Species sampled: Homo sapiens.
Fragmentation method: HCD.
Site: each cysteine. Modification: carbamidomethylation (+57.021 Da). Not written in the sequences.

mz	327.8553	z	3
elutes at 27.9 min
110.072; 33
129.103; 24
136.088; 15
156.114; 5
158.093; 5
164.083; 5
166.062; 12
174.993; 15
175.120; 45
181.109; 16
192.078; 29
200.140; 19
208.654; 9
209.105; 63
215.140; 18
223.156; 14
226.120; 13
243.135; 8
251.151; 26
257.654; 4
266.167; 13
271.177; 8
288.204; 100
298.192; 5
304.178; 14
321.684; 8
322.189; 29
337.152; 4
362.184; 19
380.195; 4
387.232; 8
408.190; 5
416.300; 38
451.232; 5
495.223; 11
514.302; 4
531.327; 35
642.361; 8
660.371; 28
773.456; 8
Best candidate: AHLEDKLR
How sure: very high
Modifications: none | Chemical formula: C42H72N14O13 | Precursor error: +3.8 ppm | Matched intensity: 84% | Cleavages seen: 6 of 7 | Protein match: Leucine-rich repeat-containing protein 45 (LRRC45, Q96CN5) | Taxon: Homo sapiens | Neutral mass: 980.544 Da
Annotation: y2 = 288.204, b2 = 209.105, y1 = 175.120, y3 = 416.300, y4 = 531.327, Imm-H = 110.072, b3 = 322.189, y5 = 660.371, int. HL = 251.151, y3-17^2+ = 200.140, int. HLE-18 = 362.184, int. LE-28 = 215.140, a2 = 181.109, b3-18 = 304.178, int. HL-28 = 223.156, y4^2+ = 266.167, b4^2+ = 226.120, int. HLED = 495.223, y3^2+ = 208.654, y2-17 = 271.177, y6^2+ = 387.232, y5-18^2+ = 321.684, y5-18 = 642.361, int. LE = 243.135, y6 = 773.456, b4 = 451.232, y1-17 = 158.093, y4-17 = 514.302, int. HLE = 380.195, y4-17^2+ = 257.654